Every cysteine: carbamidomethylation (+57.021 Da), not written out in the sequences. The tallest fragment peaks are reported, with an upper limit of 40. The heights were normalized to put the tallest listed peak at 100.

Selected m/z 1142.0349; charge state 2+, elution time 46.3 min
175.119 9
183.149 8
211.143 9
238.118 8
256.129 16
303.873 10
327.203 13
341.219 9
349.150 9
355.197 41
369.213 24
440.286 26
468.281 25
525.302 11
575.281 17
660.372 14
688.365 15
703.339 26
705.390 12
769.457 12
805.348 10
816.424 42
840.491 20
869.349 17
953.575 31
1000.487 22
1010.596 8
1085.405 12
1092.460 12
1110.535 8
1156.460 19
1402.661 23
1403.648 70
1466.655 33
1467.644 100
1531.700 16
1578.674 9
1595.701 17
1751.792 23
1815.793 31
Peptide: IPSAVGYQPTLATDMGTM[+15.9949]Q[+0.9840]ER
Est. probability: 0.45
Other possibilities: IPSAVGYQPTLATDM[+15.9949]GTMQ[+0.9840]ER (0.45)
The site of the modification is ambiguous.
Observed mass: 2282.055 Da
Marked peaks for the leading candidate:
175.119 9 y1+
183.149 8 a2+
211.143 9 b2+
238.118 8 int PSA-H2O
256.129 16 int PSA
303.873 10 unknown
327.203 13 unknown
341.219 9 a4+
349.150 9 int GYQ
355.197 41 int PSAV
369.213 24 b4+
440.286 26 a5+
468.281 25 b5+
525.302 11 b6+
575.281 17 int PSAVGY
660.372 14 a7+
688.365 15 b7+
703.339 26 unknown
705.390 12 unknown
769.457 12 unknown
805.348 10 y7-CH4SO+
816.424 42 b8+
840.491 20 unknown
869.349 17 y7+
953.575 31 unknown
1000.487 22 unknown
1010.596 8 unknown
1085.405 12 unknown
1092.460 12 y10-CH4SO+
1110.535 8 unknown
1156.460 19 y10+
1402.661 23 unknown
1403.648 70 y13-CH4SO+
1466.655 33 unknown
1467.644 100 y13+
1531.700 16 y14-CH4SO+
1578.674 9 y14-NH3+
1595.701 17 y14+
1751.792 23 y16-CH4SO+
1815.793 31 y16+

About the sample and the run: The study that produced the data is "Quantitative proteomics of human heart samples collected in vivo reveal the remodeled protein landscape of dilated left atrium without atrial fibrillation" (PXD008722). The sample originates from Homo sapiens. Sample conditions: material: right atrium biopsy; clinical group: mitral valve regurgitation; fraction: 4. The protein sample was treated with trypsin for digestion. Instrument = Q Exactive; fragmentation = HCD.